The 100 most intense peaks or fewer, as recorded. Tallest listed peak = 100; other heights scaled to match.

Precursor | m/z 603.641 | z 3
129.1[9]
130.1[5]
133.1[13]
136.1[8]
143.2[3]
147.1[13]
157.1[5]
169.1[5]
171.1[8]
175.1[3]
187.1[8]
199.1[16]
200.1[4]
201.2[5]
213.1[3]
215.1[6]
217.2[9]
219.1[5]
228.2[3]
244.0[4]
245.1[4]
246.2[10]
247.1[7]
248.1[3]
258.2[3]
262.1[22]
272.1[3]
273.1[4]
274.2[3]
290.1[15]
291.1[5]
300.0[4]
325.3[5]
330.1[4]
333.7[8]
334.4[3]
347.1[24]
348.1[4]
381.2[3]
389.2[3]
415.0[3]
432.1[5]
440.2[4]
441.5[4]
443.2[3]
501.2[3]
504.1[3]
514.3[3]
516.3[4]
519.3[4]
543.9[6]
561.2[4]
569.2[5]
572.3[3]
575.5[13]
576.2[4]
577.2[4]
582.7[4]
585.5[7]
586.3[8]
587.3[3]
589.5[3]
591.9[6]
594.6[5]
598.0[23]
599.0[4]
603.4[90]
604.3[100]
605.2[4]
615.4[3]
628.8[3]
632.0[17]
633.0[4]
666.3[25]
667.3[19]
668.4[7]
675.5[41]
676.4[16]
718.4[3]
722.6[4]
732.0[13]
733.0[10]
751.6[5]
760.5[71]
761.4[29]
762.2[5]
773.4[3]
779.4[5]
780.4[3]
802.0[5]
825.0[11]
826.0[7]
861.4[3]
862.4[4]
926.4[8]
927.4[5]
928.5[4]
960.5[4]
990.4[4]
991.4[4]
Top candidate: C[Carbamidomethyl]EGLSILNRGSSGMTVK (confident, 99%)
Modified residues: carbamidomethylation on C1 | Molecular formula: C73H129N23O26S2 | Monoisotopic mass: 1807.8921 Da | Cleavages seen: 8 of 16 | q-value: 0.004 | Stretches of unproven order: G3-L4, L7-G13, M14-T15
Ion assignments: 129.1 is y1-H2O+ | 133.1 is a1+ | 147.1 is y1+ | 228.2 is y2-H2O+ | 246.2 is y2+ | 262.1 is a2+ | 272.1 is b2-H2O+ | 290.1 is b2+ | 347.1 is b3+ or y3+ | 575.5 is y11++ | 585.5 is b11-H2O++ | 632.0 is y12++ | 666.3 is b13++ | 675.5 is y13++ | 732.0 is b14++ or y14++ | 760.5 is y15++ | 825.0 is y16++

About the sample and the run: Material from Sus scrofa domesticus was analysed. Sample conditions: strain: Duroc; material: seminal plasma extracellular vesicles; method: nano-LC C18, Orbitrap Fusion Lumos, positive mode, data-dependent acquisition. The proteins underwent trypsin digestion. Fragmentation: HCD. Fragment tolerance: 0.5 m/z.